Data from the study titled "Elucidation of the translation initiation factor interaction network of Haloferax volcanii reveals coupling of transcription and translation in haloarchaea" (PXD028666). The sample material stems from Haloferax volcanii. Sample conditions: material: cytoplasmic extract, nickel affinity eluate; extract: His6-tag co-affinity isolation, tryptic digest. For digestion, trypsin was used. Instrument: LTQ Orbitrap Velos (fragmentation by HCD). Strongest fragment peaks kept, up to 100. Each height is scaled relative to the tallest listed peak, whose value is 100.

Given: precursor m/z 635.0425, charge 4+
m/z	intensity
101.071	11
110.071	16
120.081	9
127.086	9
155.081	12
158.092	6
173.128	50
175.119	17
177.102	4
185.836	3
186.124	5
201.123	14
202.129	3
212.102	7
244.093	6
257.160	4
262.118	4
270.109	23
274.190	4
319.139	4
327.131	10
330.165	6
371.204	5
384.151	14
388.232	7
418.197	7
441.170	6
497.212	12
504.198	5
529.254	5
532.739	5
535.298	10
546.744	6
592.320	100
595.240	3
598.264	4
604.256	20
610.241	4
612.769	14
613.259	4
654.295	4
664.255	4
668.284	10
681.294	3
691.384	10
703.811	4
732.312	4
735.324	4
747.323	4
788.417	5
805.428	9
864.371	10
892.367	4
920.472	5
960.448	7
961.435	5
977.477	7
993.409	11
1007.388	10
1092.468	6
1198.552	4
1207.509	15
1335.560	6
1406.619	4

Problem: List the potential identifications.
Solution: TVEMHHEEVDQAGPGDNVGFNVR, 99%

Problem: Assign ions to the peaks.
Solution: 101.071 -> Imm-Q, 110.071 -> Imm-H, 120.081 -> Imm-F, 127.086 -> int. GP-CO, 155.081 -> int. GP, 158.092 -> y1-NH3, 173.128 -> a2, 175.119 -> y1, 201.123 -> b2, 202.129 -> b2+i, 212.102 -> int. GPG, 244.093 -> int. DQ, 257.160 -> y2-NH3, 262.118 -> int. FN, 270.109 -> int. PGD, 274.190 -> y2, 319.139 -> int. GFN, 327.131 -> int. GPGD, 330.165 -> b3, 371.204 -> y3-NH3, 384.151 -> int. PGDN, 388.232 -> y3, 497.212 -> b8^2, 529.254 -> y10-NH3^2, 535.298 -> y4, 546.744 -> b9^2, 592.320 -> y5, 595.240 -> b10-H2O^2, 598.264 -> b5, 604.256 -> b10^2, 668.284 -> b11^2, 691.384 -> y6, 703.811 -> b12^2, 732.312 -> b13^2, 735.324 -> b6, 788.417 -> y7-NH3, 805.428 -> y7, 864.371 -> b7, 920.472 -> y8, 960.448 -> y9-NH3, 961.435 -> y18-H2O^2, 977.477 -> y9, 993.409 -> b8, 1092.468 -> b9, 1207.509 -> b10, 1335.560 -> b11, 1406.619 -> b12

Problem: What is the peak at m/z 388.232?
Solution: For m/z 388.232, the assignment is y3: the last 3 residues (NVR), charge 1+.

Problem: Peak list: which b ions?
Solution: b2, b3, b5, b6, b7, b8, b9, b10, b11, b12 and b13.